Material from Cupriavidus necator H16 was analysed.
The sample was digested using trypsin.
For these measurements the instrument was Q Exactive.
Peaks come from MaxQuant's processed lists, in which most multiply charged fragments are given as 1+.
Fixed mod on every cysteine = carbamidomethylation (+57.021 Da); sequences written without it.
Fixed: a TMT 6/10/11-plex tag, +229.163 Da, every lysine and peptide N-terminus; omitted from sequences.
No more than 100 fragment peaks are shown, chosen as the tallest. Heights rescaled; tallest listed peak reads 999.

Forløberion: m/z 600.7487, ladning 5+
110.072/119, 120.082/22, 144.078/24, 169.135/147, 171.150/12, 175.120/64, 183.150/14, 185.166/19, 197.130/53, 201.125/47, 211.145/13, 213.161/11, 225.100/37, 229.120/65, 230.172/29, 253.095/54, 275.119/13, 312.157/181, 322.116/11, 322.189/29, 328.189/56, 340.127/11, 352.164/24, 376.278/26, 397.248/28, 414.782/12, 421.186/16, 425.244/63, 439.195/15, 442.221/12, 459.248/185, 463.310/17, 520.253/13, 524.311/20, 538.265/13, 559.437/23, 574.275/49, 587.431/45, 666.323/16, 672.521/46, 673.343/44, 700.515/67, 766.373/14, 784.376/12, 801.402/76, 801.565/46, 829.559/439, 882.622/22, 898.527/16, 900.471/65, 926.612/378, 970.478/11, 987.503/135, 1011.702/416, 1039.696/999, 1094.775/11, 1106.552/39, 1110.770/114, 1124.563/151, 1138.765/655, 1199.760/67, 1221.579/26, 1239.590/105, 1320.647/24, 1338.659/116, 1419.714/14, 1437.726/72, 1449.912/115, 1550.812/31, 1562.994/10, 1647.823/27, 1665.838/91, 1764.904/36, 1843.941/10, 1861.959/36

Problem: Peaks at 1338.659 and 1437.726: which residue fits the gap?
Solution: The residue matching the gap of 99.067 is valine (V), residue mass 99.068.

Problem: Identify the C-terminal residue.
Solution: Arginine, written R.

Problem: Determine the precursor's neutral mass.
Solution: With 1.00728 as the proton mass, (m/z − 1.00728) × 5 = 2998.707 Da.

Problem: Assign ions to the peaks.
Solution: y1 at 175.120 | y2 at 322.189 | y3 at 459.248 | y4 at 574.275 | y5 at 673.343 | y6 at 801.402 | y7 at 900.471 | y8 at 987.503 | y9 at 1124.563 | y10 at 1239.590 | y11 at 1338.659 | y12 at 1437.726 | y13 at 1550.812 | y14 at 1665.838 | y15 at 1764.904 | y16 at 1861.959 | b1 at 587.431 | b2 at 700.515 | b3 at 829.559 | b4 at 926.612 | b5 at 1039.696 | b6 at 1138.765 | b9 at 1449.912 | b10 at 1562.994 | y3-NH3 at 442.221 | y6-NH3 at 784.376 | y8-NH3 at 970.478 | y9-H2O at 1106.552 | y10-H2O at 1221.579 | y11-H2O at 1320.647 | y12-H2O at 1419.714 | y14-H2O at 1647.823 | y16-H2O at 1843.941 | a1 at 559.437 | a2 at 672.521 | a3 at 801.565 | a5 at 1011.702 | a6 at 1110.770 | internal-VP-CO at 169.135 | internal-PL-CO at 183.150 | internal-LV-CO at 185.166 | internal-VP at 197.130 | internal-DL-CO at 201.125 | internal-PL at 211.145 | internal-LV at 213.161 | internal-HS at 225.100 | internal-DL at 229.120 | internal-DH at 253.095 | internal-PVD at 312.157 | internal-DHS-H2O at 322.116 | internal-VDL at 328.189 | internal-DHS at 340.127 | internal-VDH at 352.164 | internal-PVDL at 425.244 | internal-VDHS at 439.195 | internal-PVDLV at 524.311 | H immonium at 110.072 | F immonium at 120.082 | intact tag at 230.172

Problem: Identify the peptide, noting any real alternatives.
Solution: KIEPLVPVDLVVDHSVQVDHFR (secure)